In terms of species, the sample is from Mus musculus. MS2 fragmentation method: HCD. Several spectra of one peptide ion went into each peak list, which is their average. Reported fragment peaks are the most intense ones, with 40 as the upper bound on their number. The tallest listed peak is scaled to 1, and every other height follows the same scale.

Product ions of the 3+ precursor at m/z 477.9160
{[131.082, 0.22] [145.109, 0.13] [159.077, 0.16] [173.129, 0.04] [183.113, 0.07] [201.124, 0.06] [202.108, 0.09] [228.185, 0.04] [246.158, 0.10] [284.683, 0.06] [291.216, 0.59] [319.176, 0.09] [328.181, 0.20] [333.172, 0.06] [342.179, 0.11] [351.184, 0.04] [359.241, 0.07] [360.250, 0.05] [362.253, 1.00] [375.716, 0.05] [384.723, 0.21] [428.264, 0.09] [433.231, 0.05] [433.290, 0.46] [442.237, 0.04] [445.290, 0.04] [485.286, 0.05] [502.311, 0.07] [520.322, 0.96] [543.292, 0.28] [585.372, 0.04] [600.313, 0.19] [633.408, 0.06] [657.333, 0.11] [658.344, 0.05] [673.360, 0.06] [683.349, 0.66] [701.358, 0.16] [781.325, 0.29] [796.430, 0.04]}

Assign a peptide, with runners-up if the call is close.
1. (itraq4)-TIS(ph)DGTISAAK(itraq4) (near certain)

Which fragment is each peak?
291.216 y1; 362.253 y2; 433.290 y3; 520.322 y4; 633.408 y5; 246.158 b1; 359.241 b2; 502.311 y4-H2O; 428.264 b3-H3PO4; 543.292 b4-H3PO4; 600.313 b5-H3PO4; 701.358 b6-H3PO4; 781.325 b6-H2O; 131.082 internal GT-CO; 159.077 internal GT; 173.129 internal IS-CO; 183.113 internal IS-H2O; 201.124 internal IS; 145.109 cleaved tag

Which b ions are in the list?
b1 and b2.

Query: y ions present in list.
y1, y2, y3, y4 and y5.